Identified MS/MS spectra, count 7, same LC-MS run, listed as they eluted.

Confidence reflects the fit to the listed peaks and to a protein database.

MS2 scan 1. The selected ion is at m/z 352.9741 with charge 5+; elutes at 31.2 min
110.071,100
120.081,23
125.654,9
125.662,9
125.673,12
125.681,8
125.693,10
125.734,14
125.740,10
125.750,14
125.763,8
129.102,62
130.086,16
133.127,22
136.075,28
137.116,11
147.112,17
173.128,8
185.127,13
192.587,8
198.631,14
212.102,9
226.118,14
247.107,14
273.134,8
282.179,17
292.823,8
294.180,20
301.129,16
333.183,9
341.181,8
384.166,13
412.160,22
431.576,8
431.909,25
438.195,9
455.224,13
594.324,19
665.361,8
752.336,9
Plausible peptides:
1. EYHPDKNPNAGDKFK selected as M+1 [0.90]
Mods: none; Calculated mass: 1758.8325 Da; Bonds covered: 5 of 14; Organism: Homo sapiens; Measured neutral mass: 1759.834 Da (M+1 peak)
Peak labels: 110.071 (immonium H), 120.081 (immonium F), 129.102 (y1-H2O), 130.086 (y1-NH3), 136.075 (immonium Y), 147.112 (y1), 212.102 (int. NP), 273.134 (int. YH-CO), 292.823 (y8+++), 294.180 (y2), 301.129 (int. YH), 333.183 (y6++), 341.181 (int. PDK), 412.160 (b3-H2O), 455.224 (int. PDKN), 594.324 (y5), 665.361 (y6), 752.336 (b6-H2O)

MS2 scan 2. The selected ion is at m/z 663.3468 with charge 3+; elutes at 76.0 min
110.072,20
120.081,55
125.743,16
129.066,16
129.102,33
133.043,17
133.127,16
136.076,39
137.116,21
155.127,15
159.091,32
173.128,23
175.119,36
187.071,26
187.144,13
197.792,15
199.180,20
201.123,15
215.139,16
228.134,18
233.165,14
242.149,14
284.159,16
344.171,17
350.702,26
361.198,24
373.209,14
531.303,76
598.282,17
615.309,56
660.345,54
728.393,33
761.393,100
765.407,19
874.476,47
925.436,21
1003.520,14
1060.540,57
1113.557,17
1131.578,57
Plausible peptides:
1. TGKVDNIQAGELTEGIWR selected as M+1 [0.90]
Mods: none; Calculated mass: 1986.0171 Da; Bonds covered: 11 of 17; Organism: Homo sapiens; Measured neutral mass: 1987.019 Da (M+1 peak)
Peak labels: 129.066 (int. AG), 159.091 (immonium W), 175.119 (y1), 187.071 (int. GE), 187.144 (int. LT-CO), 215.139 (int. LT), 228.134 (int. NI), 242.149 (int. IQ), 344.171 (y2-NH3), 361.198 (y2), 531.303 (y4), 598.282 (b6-NH3), 615.309 (b6), 660.345 (y5), 728.393 (b7), 761.393 (y6), 874.476 (y7), 1003.520 (y8), 1060.540 (y9), 1113.557 (b11), 1131.578 (y10)

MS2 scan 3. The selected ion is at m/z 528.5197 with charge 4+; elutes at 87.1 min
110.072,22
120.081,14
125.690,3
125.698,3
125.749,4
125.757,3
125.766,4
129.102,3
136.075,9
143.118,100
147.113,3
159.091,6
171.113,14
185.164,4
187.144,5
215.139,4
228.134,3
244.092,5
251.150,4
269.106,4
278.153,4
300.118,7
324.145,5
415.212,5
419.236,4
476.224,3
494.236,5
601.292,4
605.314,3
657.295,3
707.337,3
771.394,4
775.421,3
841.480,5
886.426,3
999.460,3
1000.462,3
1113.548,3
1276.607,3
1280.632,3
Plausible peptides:
1. GIGIENIHYLNDGLWHMK selected as M+1 [0.90]
Mods: none; Calculated mass: 2109.0466 Da; Bonds covered: 12 of 17; Measured neutral mass: 2110.050 Da (M+1 peak)
Peak labels: 110.072 (immonium H), 129.102 (y1-H2O), 136.075 (immonium Y), 143.118 (a2), 147.113 (y1), 159.091 (immonium W), 171.113 (b2), 228.134 (b3), 244.092 (int. EN), 251.150 (int. IH), 269.106 (int. HM), 278.153 (y2), 324.145 (int. WH), 415.212 (y3), 494.236 (int. ENIH), 601.292 (y4), 707.337 (y11++), 771.394 (y6), 886.426 (y7), 1000.462 (y8), 1113.548 (y9), 1276.607 (y10)

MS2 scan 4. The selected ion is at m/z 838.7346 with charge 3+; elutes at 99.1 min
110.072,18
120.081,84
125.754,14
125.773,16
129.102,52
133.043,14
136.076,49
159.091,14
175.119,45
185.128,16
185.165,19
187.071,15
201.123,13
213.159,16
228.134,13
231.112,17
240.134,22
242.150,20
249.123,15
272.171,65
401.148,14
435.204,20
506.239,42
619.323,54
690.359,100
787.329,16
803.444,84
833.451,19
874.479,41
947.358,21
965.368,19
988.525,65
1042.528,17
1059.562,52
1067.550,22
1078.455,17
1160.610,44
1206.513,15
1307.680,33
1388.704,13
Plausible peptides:
1. EGMTKEEC[Carbamidomethyl]LQFTANALALAMER selected as M+1 [0.90]
Mods: carbamidomethylation on C8; Calculated mass: 2512.1760 Da; Bonds covered: 14 of 21; Organism: Homo sapiens; Measured neutral mass: 2513.182 Da (M+1 peak)
Peak labels: 120.081 (immonium F), 133.043 (immonium C(cam)), 175.119 (y1), 185.128 (int. AL), 187.071 (b2), 231.112 (int. FT-H2O), 242.150 (int. LQ), 249.123 (int. FT), 401.148 (b4-H2O), 435.204 (y3), 506.239 (y4), 619.323 (y5), 690.359 (y6), 787.329 (b7-H2O), 803.444 (y7), 874.479 (y8), 947.358 (b8-H2O), 965.368 (b8), 988.525 (y9), 1042.528 (y10-NH3), 1059.562 (y10), 1078.455 (b9), 1160.610 (y11), 1206.513 (b10), 1307.680 (y12)

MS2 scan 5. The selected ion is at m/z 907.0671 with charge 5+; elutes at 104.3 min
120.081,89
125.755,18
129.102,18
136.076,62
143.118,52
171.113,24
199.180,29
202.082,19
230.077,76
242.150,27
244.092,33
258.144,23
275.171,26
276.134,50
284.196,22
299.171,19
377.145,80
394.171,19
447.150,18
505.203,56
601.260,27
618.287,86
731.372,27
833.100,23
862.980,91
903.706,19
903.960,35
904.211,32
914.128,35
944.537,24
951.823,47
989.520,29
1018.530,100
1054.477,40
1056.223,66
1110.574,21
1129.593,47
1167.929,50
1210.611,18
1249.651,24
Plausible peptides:
1. NDFQLIGIQDGYLSLLQDSGEVREDLRLPEGDLGKEIEQK selected as M+1 [0.90]
Mods: none; Calculated mass: 4529.2926 Da; Bonds covered: 18 of 39; Organism: Homo sapiens; Measured neutral mass: 4530.299 Da (M+1 peak)
Peak labels: 120.081 (immonium F), 129.102 (y1-H2O), 136.076 (immonium Y), 143.118 (int. IG-CO), 171.113 (int. IG), 202.082 (a2), 230.077 (b2), 242.150 (int. QL), 244.092 (int. QD), 258.144 (y2-NH3), 275.171 (y2), 276.134 (int. FQ), 284.196 (int. LIG), 299.171 (int. GIQ), 377.145 (b3), 505.203 (b4), 601.260 (b5-NH3), 618.287 (b5), 731.372 (b6), 833.100 (y22+++), 862.980 (y15++), 914.128 (y24+++), 944.537 (y8), 951.823 (y25+++), 989.520 (y26+++), 1018.530 (y27+++), 1056.223 (y28+++), 1110.574 (y29+++), 1129.593 (y30+++), 1167.929 (y31+++), 1210.611 (y32+++)

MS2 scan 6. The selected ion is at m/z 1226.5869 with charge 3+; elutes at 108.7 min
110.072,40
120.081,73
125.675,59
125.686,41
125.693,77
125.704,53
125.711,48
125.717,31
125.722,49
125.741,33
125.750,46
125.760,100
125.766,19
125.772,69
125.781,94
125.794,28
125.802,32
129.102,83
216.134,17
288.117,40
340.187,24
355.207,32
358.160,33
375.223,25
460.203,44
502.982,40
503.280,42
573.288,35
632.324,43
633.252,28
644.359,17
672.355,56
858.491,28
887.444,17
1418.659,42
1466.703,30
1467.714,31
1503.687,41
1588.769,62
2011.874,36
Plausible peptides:
1. SKEDLVSQGFTEFTIEDFHNTFMDLIEQVEK selected as M+1 [0.85]
2. SKEDLVSQGFTEFTIEDFHN[Deamidated]TFMDLIEQVEK [0.05]
Mods: none; Calculated mass: 3675.7291 Da; Bonds covered: 10 of 30; Organism: Homo sapiens; Measured neutral mass: 3676.739 Da (M+1 peak)
Peak labels for the leading candidate: 110.072 (immonium H), 120.081 (immonium F), 129.102 (y1-H2O), 216.134 (b2), 358.160 (int. EDL), 375.223 (y3), 460.203 (b4), 503.280 (y4), 573.288 (b5), 632.324 (y5), 644.359 (a6), 672.355 (b6), 858.491 (y7), 887.444 (b8), 1466.703 (y12), 1467.714 (y12 isotope)

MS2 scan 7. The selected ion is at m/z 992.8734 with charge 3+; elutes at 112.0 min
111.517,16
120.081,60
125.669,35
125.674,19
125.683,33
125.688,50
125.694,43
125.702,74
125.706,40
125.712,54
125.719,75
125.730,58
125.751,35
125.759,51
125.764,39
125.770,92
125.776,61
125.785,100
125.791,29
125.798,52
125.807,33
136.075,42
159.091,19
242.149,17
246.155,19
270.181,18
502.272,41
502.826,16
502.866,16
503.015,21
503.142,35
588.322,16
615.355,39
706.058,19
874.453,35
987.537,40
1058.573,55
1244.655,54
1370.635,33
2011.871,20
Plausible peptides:
1. LGSELPGLEPALQVDLVWALC[Carbamidomethyl]VLQQAR selected as M+1 [0.90]
Mods: carbamidomethylation on C21; Calculated mass: 2974.5950 Da; Bonds covered: 7 of 26; Organism: Homo sapiens; Measured neutral mass: 2975.598 Da (M+1 peak)
Peak labels: 159.091 (immonium W), 246.155 (y2), 502.272 (y4), 615.355 (y5), 874.453 (y7), 987.537 (y8), 1058.573 (y9), 1244.655 (y10)

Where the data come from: organism=Homo sapiens. Burkitt lymphoma cell lysates digested; whole proteome and phosphotyrosine-enriched peptides analysed by LC-MS/MS on a Q Exactive. Sample conditions: material: Burkitt lymphoma cells; extract: whole proteome; method: Q Exactive LC-MS/MS. Peptides were produced with trypsin as the protease. Fragmentation was carried out by HCD.